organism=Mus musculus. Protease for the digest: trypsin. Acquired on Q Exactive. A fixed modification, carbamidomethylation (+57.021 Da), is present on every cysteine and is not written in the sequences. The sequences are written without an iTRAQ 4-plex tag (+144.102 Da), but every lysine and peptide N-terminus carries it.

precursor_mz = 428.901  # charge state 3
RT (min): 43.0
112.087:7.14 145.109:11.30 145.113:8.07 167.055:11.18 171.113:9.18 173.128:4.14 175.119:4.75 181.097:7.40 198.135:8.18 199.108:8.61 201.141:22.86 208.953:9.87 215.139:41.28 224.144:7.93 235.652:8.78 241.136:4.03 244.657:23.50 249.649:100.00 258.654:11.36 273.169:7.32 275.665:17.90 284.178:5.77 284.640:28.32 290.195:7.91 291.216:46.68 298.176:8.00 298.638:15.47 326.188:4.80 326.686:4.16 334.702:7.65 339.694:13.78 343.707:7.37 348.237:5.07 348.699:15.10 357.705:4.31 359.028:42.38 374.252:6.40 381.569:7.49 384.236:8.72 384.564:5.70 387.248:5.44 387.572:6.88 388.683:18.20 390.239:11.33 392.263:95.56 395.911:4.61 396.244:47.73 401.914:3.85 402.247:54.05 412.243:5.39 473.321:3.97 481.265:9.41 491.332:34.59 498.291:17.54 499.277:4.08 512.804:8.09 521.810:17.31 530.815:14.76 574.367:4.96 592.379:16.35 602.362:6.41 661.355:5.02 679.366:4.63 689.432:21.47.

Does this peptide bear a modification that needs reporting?
Yes, it bears phosphorylation on S3.

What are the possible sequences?
QRS[Phospho]PTVTK
Match probability: 0.99
Runners-up: none

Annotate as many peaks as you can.
m/z 112.087: imm(R-NH3)
m/z 145.109: cleaved tag
m/z 171.113: internal PT-CO
m/z 181.097: internal PT-H2O
m/z 199.108: internal PT
m/z 215.139: b2++
m/z 249.649: b3-H3PO4++
m/z 273.169: b1
m/z 291.216: y1
m/z 298.176: b4-H3PO4++
m/z 298.638: b3++
m/z 348.699: b5-H3PO4++
m/z 374.252: y2-H2O
m/z 388.683: b5-H2O++
m/z 392.263: y2
m/z 396.244: prec-H3PO4+++
m/z 412.243: b2-NH3
m/z 473.321: y3-H2O
m/z 491.332: y3
m/z 498.291: b3-H3PO4
m/z 574.367: y4-H2O
m/z 592.379: y4
m/z 689.432: y5

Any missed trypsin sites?
n = 1; after R2.

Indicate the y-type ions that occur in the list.
y1, y2, y3, y4 and y5.

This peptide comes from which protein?
Serine/arginine repetitive matrix protein 1 (Srrm1, Q52KI8), residues 662 to 669.

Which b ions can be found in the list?
b1, b2 and b3.